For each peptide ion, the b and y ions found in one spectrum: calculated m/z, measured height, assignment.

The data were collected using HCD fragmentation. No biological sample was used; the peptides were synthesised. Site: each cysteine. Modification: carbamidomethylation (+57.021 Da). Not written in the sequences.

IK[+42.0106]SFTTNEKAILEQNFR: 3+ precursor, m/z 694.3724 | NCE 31
175.119	40	y1
284.197	270	b2
322.187	10	y2
371.229	50	b3
436.230	50	y3
559.819	40	y9^2
564.289	120	y4
581.809	60	b10^2
624.341	40	y10^2
681.362	40	y11^2
693.331	190	y5
694.893	70	b12^2
731.886	60	y12^2
782.410	180	y13^2
806.416	330	y6
855.944	160	y14^2
899.460	999	y15^2
919.500	220	y7
963.478	20	b8
984.513	300	y16^2
990.537	330	y8
1118.632	130	y9
1162.610	40	b10
1247.674	50	y10
1361.717	50	y11
1462.765	20	y12

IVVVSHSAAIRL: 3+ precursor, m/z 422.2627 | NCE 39
132.102	200	y1
213.160	210	b2
288.203	100	y2
384.230	220	y7^2
401.287	60	y3
427.746	110	y8^2
472.324	120	y4
477.280	40	y9^2
543.361	310	y5
630.393	999	y6
767.452	190	y7
854.484	460	y8
953.553	140	y9

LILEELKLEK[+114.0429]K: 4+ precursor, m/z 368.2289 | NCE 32
147.113	360	y1
227.175	509	b2
380.240	270	y5^2
389.251	699	y2
436.782	280	y6^2
501.303	230	y7^2
518.293	390	y3
565.824	669	y8^2
622.366	220	y9^2
631.377	999	y4
759.472	589	y5
872.556	290	y6
1001.599	100	y7
1130.642	90	y8

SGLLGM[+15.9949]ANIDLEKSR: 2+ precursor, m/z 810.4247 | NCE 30
175.119	111	y1
258.145	999	b3
262.151	222	y2
371.229	111	b4
390.246	166	y3
519.289	111	y4
596.803	111	y10^2
625.314	500	y11^2
632.373	333	y5
681.856	555	y12^2
738.398	111	y13^2
747.400	444	y6
860.484	222	y7
974.527	444	y8
1045.564	611	y9
1192.599	222	y10
1249.620	666	y11
1362.705	111	y12

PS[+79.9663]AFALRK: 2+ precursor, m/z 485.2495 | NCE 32
147.113	140	y1
265.058	240	b2
303.214	150	y2
317.705	390	y5^2
353.224	40	y6^2
416.298	320	y3
487.335	999	y4
634.404	669	y5
705.441	669	y6
872.439	120	y7

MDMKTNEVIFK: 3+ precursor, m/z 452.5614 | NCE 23
147.113	30	y1
247.075	70	b2
294.181	50	y2
407.265	60	y3
425.675	20	b7^2
489.785	80	y8^2
506.334	40	y4
555.305	350	y9^2
612.818	999	y10^2
635.376	20	y5
749.419	10	y6
850.343	20	b7
978.562	20	y8

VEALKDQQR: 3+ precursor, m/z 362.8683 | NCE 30
175.119	150	y1
229.118	150	b2
303.178	40	y2
337.683	450	y5^2
394.225	320	y6^2
429.743	290	y7^2
431.236	410	y3
494.265	200	y8^2
546.263	999	y4
674.358	719	y5
787.442	230	y6

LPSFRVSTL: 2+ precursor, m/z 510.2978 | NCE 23
132.102	40	y1
211.144	90	b2
233.150	30	y2
298.176	10	b3
405.229	20	y7^2
444.751	60	b8^2
453.756	999	y8^2
575.351	10	y5
700.414	10	b6
722.420	30	y6
787.446	30	b7
809.452	270	y7
888.494	30	b8
906.504	160	y8

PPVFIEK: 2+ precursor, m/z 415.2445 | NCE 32
147.113	579	y1
195.113	60	b2
276.155	240	y2
294.181	200	b3
366.718	589	y6^2
389.239	250	y3
441.250	440	b4
536.308	549	y4
554.334	220	b5
635.376	260	y5
683.376	160	b6
732.429	999	y6

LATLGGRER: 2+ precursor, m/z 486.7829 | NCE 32
175.119	999	y1
185.128	659	b2
286.176	420	b3
287.656	90	y5^2
304.162	90	y2
344.198	190	y6^2
394.722	809	y7^2
430.241	709	y8^2
517.284	80	y4
574.306	380	y5
669.404	90	b7
687.390	260	y6
788.437	290	y7
798.447	380	b8
859.474	120	y8

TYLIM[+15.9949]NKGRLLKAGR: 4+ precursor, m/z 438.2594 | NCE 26
265.118	90	b2
420.584	60	y11^3
431.272	10	y4
435.785	30	y8^2
458.278	240	y12^3
495.973	999	y13^3
499.833	10	y9^2
550.328	220	y14^3
556.854	40	y10^2
630.372	80	y11^2
686.914	30	y12^2

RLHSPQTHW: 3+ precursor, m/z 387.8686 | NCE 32
204.129	839	b3^2
205.097	280	y1
247.645	270	b4^2
270.192	639	b2
296.172	60	b5^2
334.661	440	y5^2
342.156	609	y2
360.201	190	b6^2
407.251	999	b3
410.725	30	b7^2
443.204	280	y3
494.283	390	b4
571.262	150	y4
591.336	30	b5
668.315	360	y5
719.395	160	b6
755.347	40	y6
820.442	130	b7

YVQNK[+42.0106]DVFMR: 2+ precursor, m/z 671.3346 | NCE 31
175.119	190	y1
263.139	220	b2
306.159	180	y2
391.198	100	b3
419.218	40	y6^2
453.228	440	y3
476.239	20	y7^2
505.241	30	b4
540.269	120	y8^2
552.296	380	y4
589.803	50	y9^2
667.323	509	y5
675.346	30	b5
790.373	20	b6
837.429	330	y6
951.472	889	y7
1079.530	999	y8
1178.599	80	y9